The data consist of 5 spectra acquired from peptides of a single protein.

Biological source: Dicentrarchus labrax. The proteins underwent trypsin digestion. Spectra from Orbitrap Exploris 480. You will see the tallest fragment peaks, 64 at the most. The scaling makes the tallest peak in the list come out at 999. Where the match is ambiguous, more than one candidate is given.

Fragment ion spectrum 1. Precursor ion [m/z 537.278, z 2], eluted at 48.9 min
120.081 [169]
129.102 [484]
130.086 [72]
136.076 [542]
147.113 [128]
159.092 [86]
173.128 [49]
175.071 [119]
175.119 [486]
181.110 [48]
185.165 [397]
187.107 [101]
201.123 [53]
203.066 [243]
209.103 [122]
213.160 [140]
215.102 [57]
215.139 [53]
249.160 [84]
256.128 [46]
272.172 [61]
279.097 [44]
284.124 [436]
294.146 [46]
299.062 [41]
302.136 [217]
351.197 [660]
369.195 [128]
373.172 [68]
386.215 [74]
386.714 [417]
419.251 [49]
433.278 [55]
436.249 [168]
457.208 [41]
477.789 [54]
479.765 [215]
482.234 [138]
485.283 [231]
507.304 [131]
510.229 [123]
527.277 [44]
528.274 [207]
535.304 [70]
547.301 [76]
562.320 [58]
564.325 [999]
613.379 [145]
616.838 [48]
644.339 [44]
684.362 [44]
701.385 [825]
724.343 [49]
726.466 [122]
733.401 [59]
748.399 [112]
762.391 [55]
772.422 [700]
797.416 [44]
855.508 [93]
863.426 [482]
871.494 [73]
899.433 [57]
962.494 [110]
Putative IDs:
#1 DSVAHGGFKR - 0.99
Assigned peaks: 564.325 is y5, 701.385 is y6, 772.422 is y7, 351.197 is y6++, 175.119 is y1, 386.714 is y7++, 203.066 is b2, 302.136 is b3, 479.765 is y9++, 528.274 is p-H2O++, 120.081 is immonium F, 436.249 is y8++, 482.234 is a5, 507.304 is y4, 510.229 is b5, 209.103 is int. AH, 175.071 is a2, 187.107 is int. SV, 547.301 is y5-NH3, 871.494 is y8, 373.172 is b4, 899.433 is b9, 181.110 is int. AH-CO, 684.362 is y6-NH3

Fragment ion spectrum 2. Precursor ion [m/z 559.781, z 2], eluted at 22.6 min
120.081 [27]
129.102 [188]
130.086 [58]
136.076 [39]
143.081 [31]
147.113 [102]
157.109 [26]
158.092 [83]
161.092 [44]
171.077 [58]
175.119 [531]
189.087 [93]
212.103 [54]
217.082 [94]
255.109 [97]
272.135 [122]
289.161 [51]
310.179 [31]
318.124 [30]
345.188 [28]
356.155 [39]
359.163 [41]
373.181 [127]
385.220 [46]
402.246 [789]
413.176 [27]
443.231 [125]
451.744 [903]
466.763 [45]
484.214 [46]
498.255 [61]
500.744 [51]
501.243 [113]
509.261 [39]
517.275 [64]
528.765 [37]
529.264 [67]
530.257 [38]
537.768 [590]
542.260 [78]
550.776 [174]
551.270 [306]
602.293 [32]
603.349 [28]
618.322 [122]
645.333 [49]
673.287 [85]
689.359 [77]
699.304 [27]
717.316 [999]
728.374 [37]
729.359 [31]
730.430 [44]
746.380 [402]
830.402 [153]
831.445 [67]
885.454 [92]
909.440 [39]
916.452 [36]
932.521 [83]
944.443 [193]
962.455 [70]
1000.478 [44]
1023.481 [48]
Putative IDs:
#1 TDRGATDINR - 0.99
Assigned peaks: 717.316 is b7, 451.744 is y8++, 402.246 is y3, 175.119 is y1, 746.380 is y7, 551.270 is p-NH3++, 944.443 is b9, 550.776 is p-H2O++, 830.402 is b8, 373.181 is b3, 443.231 is y8-NH3++, 272.135 is y2-NH3, 618.322 is y5, 501.243 is b5, 217.082 is b2, 189.087 is a2, 885.454 is y8-NH3, 158.092 is y1-NH3, 689.359 is y6, 517.275 is y4, 289.161 is y2, 500.744 is y9-NH3++, 484.214 is b5-NH3, 385.220 is y3-NH3, 1000.478 is y9-NH3, 359.163 is b7++, 356.155 is b3-NH3, 509.261 is y9++, 728.374 is y7-H2O, 916.452 is a9, 602.293 is b6, 729.359 is y7-NH3, 699.304 is b7-H2O, 413.176 is b4-NH3, 157.109 is y1-H2O

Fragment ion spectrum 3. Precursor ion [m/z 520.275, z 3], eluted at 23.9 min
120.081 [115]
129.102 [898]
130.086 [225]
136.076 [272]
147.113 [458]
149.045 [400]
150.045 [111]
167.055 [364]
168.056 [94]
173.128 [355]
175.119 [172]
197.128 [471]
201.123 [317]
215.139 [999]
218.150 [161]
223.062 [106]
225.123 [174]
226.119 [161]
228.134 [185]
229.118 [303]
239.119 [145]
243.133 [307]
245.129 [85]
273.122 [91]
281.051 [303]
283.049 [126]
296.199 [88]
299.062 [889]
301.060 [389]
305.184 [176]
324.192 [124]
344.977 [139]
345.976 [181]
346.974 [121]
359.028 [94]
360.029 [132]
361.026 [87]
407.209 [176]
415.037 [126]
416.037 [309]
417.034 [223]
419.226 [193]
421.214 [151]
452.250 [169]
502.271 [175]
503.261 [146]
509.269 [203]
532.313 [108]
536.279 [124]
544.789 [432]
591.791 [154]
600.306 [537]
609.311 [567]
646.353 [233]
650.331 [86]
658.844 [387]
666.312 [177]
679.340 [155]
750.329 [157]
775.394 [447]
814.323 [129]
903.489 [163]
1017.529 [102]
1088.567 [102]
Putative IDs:
#1 ELVQ(deam)ANKENLNSAK - 0.99
Assigned peaks: 215.139 is a2, 129.102 is y1-H2O, 609.311 is y11++, 600.306 is y11-H2O++, 147.113 is y1, 775.394 is y7, 544.789 is y10++, 658.844 is y12++, 201.123 is y2-NH3, 243.133 is b2, 229.118 is int. VQ(deam), 646.353 is y6, 130.086 is y1-NH3, 509.269 is y9++, 419.226 is y4, 228.134 is int. NL, 305.184 is y3, 225.123 is b2-H2O, 452.250 is y8++, 903.489 is y8, 218.150 is y2, 324.192 is b3-H2O, 536.279 is y10-NH3++, 532.313 is y5, 1088.567 is y10, 1017.529 is y9, 650.331 is y12-NH3++

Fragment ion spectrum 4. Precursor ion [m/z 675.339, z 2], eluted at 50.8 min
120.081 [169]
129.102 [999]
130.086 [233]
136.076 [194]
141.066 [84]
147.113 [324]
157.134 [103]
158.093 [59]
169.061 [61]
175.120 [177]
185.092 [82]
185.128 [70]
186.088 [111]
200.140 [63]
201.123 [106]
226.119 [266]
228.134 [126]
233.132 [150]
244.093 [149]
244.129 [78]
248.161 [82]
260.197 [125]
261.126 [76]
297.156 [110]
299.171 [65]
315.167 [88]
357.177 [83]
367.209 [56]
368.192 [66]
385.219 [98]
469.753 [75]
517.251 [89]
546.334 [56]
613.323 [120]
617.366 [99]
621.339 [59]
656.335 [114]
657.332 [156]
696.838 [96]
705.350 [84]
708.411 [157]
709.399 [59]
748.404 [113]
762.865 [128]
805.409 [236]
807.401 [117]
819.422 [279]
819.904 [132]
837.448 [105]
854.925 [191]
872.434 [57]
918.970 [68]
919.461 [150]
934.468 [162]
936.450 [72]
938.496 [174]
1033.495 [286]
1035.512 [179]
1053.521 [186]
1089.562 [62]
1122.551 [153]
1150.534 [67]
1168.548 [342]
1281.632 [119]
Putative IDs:
#1 GGLSTN(deam)AMANAITK - 0.95
Assigned peaks: 129.102 is y1-H2O, 147.113 is y1, 130.086 is y1-NH3, 1035.512 is y10, 934.468 is y9, 1122.551 is y11, 228.134 is b3, 748.404 is y7, 297.156 is b4-H2O, 617.366 is y6, 315.167 is b4, 248.161 is y2, 200.140 is a3

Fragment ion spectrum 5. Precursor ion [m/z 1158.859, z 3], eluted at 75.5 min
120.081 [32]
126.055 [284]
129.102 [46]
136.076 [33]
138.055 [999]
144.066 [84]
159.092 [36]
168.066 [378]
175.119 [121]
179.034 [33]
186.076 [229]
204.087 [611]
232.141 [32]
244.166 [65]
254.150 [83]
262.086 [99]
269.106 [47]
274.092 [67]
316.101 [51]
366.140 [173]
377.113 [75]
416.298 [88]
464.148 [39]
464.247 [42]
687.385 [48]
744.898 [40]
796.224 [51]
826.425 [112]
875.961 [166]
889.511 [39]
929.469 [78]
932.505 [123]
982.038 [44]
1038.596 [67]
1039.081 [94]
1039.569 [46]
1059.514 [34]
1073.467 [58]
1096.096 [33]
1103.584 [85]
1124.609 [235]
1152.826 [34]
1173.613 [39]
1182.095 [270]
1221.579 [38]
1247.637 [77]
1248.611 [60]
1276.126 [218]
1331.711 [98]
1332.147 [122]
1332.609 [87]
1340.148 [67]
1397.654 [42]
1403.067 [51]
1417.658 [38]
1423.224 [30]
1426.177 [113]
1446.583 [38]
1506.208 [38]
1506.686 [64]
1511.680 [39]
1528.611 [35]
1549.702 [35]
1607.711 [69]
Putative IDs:
#1 TC(cam)DSC(cam)GDQGMN(deam)GDLVIVYDVNRDTSLGDIKR - 0.98
Assigned peaks: 1182.095 is y21++, 1124.609 is y20++, 1276.126 is y23++, 875.961 is y15++, 932.505 is y16++, 175.119 is y1, 1426.177 is y26++, 826.425 is y14++, 262.086 is b2, 416.298 is y3, 1247.637 is y22++, 377.113 is b3, 1340.148 is y24++, 1038.596 is y18++, 796.224 is b7, 687.385 is y12++, 982.038 is y17++, 744.898 is y13++, 464.148 is b4, 1173.613 is y21-NH3++, 889.511 is y8, 1506.208 is y27++, 1417.658 is y26-NH3++, 1549.702 is y28++, 1096.096 is y19++, 136.076 is immonium Y

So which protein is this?
Inter-alpha-trypsin inhibitor heavy chain 3b, tandem duplicate 1 (LOC127372346, A0A8P4KPX1).

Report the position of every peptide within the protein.
GGLSTNAMANAITK (185-198), TCDSCGDQGMNGDLVIVYDVNRDTSLGDIKR (218-248), ELVQANKENLNSAK (319-332), TDRGATDINR (339-348), DSVAHGGFKR (756-765).

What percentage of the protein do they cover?
79 of 919 amino acid residues (9%).